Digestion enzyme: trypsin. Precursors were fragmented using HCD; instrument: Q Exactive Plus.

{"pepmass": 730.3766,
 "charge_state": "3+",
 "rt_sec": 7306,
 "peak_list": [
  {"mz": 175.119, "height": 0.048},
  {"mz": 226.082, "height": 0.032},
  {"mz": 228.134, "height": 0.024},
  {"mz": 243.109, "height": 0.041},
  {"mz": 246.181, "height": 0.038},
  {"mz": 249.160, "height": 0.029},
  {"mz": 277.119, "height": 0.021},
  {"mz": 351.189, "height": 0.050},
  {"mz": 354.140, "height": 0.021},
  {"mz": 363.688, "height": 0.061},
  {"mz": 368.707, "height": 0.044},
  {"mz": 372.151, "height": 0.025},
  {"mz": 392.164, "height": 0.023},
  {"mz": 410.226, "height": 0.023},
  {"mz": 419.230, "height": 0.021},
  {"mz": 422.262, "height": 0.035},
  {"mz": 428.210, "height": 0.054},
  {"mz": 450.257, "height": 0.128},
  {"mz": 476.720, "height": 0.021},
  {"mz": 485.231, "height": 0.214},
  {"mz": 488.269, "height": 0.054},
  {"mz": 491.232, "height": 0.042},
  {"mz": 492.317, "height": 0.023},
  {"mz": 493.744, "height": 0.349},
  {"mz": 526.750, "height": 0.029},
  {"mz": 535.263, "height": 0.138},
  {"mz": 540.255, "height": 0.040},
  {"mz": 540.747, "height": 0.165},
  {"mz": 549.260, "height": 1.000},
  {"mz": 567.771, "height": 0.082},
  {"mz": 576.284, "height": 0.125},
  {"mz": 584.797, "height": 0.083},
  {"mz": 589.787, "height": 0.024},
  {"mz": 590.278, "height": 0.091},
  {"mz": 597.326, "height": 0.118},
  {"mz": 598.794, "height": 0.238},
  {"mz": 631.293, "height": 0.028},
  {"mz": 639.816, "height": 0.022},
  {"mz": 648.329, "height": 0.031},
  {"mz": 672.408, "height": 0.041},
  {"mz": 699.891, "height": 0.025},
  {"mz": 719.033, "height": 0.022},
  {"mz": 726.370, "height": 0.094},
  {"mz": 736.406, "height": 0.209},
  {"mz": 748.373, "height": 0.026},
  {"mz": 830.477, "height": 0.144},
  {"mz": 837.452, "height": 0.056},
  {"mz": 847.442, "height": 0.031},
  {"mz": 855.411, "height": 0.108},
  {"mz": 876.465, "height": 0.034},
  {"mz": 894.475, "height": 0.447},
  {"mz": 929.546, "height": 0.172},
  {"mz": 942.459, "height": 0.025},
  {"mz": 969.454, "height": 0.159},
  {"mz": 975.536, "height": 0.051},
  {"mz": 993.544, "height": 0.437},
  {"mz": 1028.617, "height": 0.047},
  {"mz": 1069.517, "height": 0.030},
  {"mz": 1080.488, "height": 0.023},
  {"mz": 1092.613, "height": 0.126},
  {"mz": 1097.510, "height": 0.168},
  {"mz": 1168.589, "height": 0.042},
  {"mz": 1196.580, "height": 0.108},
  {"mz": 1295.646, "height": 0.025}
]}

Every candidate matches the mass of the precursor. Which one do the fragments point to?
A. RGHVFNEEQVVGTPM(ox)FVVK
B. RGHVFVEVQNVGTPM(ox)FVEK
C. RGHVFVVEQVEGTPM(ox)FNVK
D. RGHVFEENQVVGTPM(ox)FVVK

D, namely RGHVFEENQVVGTPM(ox)FVVK.

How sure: 0.99
Peak assignments: 228.134 is internal QV, 243.109 is internal NQ, 246.181 is y2, 277.119 is internal FE, 351.189 is b3, 354.140 is internal ENQ-H2O, 363.688 is b6++, 368.707 is y6++, 372.151 is internal ENQ, 392.164 is internal PM(ox)F, 410.226 is y7-H2O++, 419.230 is y7++, 422.262 is a4, 428.210 is b7++, 450.257 is b4, 476.720 is b8-NH3++, 485.231 is b8++, 488.269 is y9-H2O++, 491.232 is internal PM(ox)FV, 492.317 is y4, 540.255 is b9-H2O++, 540.747 is b9-NH3++, 549.260 is b9++, 589.787 is b10-H2O++, 590.278 is b10-NH3++, 597.326 is b5, 598.794 is b10++, 639.816 is b11-NH3++, 648.329 is b11++, 672.408 is y6-CH4SO, 726.370 is b6, 736.406 is y6, 830.477 is y8-CH4SO, 837.452 is y7, 855.411 is b7, 876.465 is y8-H2O, 894.475 is y8, 929.546 is y9-CH4SO, 969.454 is b8, 975.536 is y9-H2O, 993.544 is y9, 1028.617 is y10-CH4SO, 1069.517 is a9, 1080.488 is b9-NH3, 1092.613 is y10, 1097.510 is b9, 1168.589 is a10, 1196.580 is b10, 1295.646 is b11